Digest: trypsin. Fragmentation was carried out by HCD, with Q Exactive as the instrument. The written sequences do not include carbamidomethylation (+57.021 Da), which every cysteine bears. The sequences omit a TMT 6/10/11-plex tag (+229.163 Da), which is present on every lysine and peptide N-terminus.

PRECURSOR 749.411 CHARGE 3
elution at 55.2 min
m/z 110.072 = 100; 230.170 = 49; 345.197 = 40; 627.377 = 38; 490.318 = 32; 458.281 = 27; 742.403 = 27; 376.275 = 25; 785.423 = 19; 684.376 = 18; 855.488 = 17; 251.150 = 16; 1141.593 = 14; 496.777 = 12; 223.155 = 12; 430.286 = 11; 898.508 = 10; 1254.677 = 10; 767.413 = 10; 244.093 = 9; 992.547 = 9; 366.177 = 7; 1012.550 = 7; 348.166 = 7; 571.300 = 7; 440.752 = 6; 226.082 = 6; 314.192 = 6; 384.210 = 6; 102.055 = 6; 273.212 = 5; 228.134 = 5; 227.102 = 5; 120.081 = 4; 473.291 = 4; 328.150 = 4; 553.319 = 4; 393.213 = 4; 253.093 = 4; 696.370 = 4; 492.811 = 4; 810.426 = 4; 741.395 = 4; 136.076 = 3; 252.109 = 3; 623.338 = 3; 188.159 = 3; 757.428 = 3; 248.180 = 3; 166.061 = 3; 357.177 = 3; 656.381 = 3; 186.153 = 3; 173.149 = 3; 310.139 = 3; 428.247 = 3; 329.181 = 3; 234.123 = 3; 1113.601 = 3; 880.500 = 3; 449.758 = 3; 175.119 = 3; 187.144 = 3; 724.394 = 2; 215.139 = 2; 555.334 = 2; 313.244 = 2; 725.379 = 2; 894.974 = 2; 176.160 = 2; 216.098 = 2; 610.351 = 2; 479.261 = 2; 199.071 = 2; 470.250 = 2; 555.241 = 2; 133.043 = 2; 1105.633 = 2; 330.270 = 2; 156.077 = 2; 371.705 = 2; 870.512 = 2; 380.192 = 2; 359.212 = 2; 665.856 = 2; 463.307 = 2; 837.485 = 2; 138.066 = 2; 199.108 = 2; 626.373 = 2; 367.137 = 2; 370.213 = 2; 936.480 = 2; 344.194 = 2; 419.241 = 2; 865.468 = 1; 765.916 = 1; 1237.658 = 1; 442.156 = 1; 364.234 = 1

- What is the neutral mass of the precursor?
  2245.211 Da, from (m/z − 1.00728) × 3.

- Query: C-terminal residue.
  Lysine, written K.

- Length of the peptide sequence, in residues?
  15 amino acid residues.

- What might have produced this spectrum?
  DLPETLNELHLDHNK - 0.99

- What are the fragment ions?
  110.072 imm H; 230.170 tag ion; 345.197 b1; 627.377 y3; 490.318 y2; 458.281 b2; 742.403 y4; 376.275 y1; 785.423 b5; 684.376 b4; 855.488 y5; 251.150 internal LH; 1141.593 b8; 496.777 y6++; 223.155 internal LH-CO; 430.286 a2; 898.508 b6; 1254.677 b9; 767.413 b5-H2O; 244.093 internal NE; 992.547 y6; 366.177 internal HLD; 1012.550 b7; 226.082 internal NE-H2O; 314.192 y3++; 102.055 imm E; 228.134 internal LN; 227.102 internal PE; 473.291 y2-NH3; 328.150 internal PET; 553.319 y7++; 253.093 internal DH; 696.370 b10++; 810.426 b12++; 252.109 internal HN; 757.428 a5; 357.177 internal LNE; 656.381 a4; 310.139 internal PET-H2O; 428.247 y5++; 329.181 internal TLN; 1113.601 a8; 880.500 b6-H2O; 187.144 internal TL-CO; 724.394 y4-H2O; 215.139 internal TL; 555.334 b3; 725.379 y4-NH3; 894.974 y13++; 216.098 internal NE-CO; 610.351 y3-NH3; 479.261 internal LHLD; 1105.633 y7; 371.705 y4++; 870.512 a6; 380.192 internal ELH; 665.856 y9-H2O++; 837.485 y5-H2O; 199.108 internal PE-CO; 367.137 internal DHN; 419.241 y5-H2O++; 1237.658 b9-NH3; 364.234 internal LHL

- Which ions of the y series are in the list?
  y1, y2, y3, y4, y5, y6, y7 and y13.

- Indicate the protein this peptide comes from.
  Biglycan (BGN, P21810), residues 226 to 240.

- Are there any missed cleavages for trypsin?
  Missed sites: 0.

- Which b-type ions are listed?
  b1, b2, b3, b4, b5, b6, b7, b8, b9, b10 and b12.